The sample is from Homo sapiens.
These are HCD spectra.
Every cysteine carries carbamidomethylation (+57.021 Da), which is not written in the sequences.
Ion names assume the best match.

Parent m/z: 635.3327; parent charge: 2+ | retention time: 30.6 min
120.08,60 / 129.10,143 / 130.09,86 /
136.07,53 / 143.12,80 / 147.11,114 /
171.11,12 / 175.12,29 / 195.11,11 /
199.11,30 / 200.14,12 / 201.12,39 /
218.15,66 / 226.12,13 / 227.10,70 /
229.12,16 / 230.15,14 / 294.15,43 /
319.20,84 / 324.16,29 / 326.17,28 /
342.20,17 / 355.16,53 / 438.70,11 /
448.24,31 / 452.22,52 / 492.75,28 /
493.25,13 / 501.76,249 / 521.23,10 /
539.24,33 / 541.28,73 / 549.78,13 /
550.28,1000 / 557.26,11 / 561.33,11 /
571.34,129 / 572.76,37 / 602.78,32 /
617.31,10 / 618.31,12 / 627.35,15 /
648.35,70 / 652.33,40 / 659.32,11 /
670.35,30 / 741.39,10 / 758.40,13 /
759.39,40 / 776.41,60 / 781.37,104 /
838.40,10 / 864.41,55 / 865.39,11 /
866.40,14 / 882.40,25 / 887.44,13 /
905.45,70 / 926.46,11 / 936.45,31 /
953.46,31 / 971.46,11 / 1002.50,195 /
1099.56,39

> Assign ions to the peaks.
129.10 (y1-H2O) | 130.09 (y1-NH3) | 143.12 (a2) | 147.11 (y1) | 171.11 (b2) | 195.11 (int(PP)) | 199.11 (int(PE-CO)) | 200.14 (y2-H2O) | 201.12 (y2-NH3) | 218.15 (y2) | 227.10 (int(PE)) | 319.20 (y3) | 324.16 (int(PPE)) | 355.16 (int(PEQ)) | 448.24 (y4) | 452.22 (int(PPEQ)) | 492.75 (y9-H2O++) | 493.25 (y9-NH3++) | 501.76 (y9++) | 539.24 (int(PPEQS)) | 541.28 (y10-H2O++) | 550.28 (y10++) | 561.33 (y5) | 648.35 (y6) | 652.33 (int(PPEQSL)) | 758.40 (y7-H2O) | 759.39 (y7-NH3) | 776.41 (y7) | 887.44 (y8-H2O) | 905.45 (y8) | 1002.50 (y9) | 1099.56 (y10)

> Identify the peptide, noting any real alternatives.
GIPPEQSLETAK (0.99)

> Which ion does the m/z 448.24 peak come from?
m/z 448.24 represents y4, namely the last 4 residues (ETAK), charge 1+.

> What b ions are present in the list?
b2.

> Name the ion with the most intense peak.
The peak at m/z 550.28 is assigned to y10++, which represents the last 10 residues (PPEQSLETAK), charge 2+.